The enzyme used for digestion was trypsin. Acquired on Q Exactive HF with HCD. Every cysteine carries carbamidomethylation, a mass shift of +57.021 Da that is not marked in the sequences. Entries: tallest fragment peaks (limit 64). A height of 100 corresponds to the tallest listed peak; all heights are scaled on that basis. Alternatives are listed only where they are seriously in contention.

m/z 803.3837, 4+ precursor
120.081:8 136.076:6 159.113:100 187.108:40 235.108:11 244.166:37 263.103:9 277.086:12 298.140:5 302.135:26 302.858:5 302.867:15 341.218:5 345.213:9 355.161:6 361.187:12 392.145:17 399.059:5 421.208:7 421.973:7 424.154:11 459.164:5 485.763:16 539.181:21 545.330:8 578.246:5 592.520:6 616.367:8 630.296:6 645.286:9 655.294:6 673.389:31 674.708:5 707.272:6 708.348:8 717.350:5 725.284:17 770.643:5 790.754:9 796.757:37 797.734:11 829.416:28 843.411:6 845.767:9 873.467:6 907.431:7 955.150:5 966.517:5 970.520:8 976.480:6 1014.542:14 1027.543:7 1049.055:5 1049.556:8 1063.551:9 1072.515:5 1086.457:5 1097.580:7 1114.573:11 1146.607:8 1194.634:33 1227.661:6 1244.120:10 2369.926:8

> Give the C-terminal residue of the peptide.
Residue: lysine (K).

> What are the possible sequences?
SVDFEM[Oxidation]PPPS[Phospho]PPLNLHELSGPAEGASLTPK 0.99

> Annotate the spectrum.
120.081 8 imm F
136.076 6 unknown
159.113 100 a2
187.108 40 b2
235.108 11 DF-CO internal
244.166 37 y2
263.103 9 DF internal
277.086 12 EM[Oxidation] internal
298.140 5 PAE internal
302.135 26 b3
302.858 5 unknown
302.867 15 unknown
341.218 5 LNL internal
345.213 9 y3
355.161 6 GPAE internal
361.187 12 unknown
392.145 17 DFE internal
399.059 5 unknown
421.208 7 unknown
421.973 7 unknown
424.154 11 FEM[Oxidation] internal
459.164 5 PPPS[Phospho] internal
485.763 16 y10++
539.181 21 DFEM[Oxidation] internal
545.330 8 y5
578.246 5 b5
592.520 6 unknown
616.367 8 y6
630.296 6 unknown
645.286 9 unknown
655.294 6 unknown
673.389 31 y7
674.708 5 unknown
707.272 6 b6-H2O
708.348 8 unknown
717.350 5 unknown
725.284 17 b6
770.643 5 unknown
790.754 9 unknown
796.757 37 unknown
797.734 11 unknown
829.416 28 y24+++
843.411 6 unknown
845.767 9 unknown
873.467 6 y9
907.431 7 unknown
955.150 5 unknown
966.517 5 unknown
970.520 8 y10
976.480 6 unknown
1014.542 14 y20++
1027.543 7 y11
1049.055 5 y21-H3PO4++
1049.556 8 y21-H3PO4++ 13C
1063.551 9 unknown
1072.515 5 unknown
1086.457 5 unknown
1097.580 7 y22-H3PO4++
1114.573 11 y12
1146.607 8 unknown
1194.634 33 y24-H3PO4++
1227.661 6 y13
1244.120 10 unknown
2369.926 8 unknown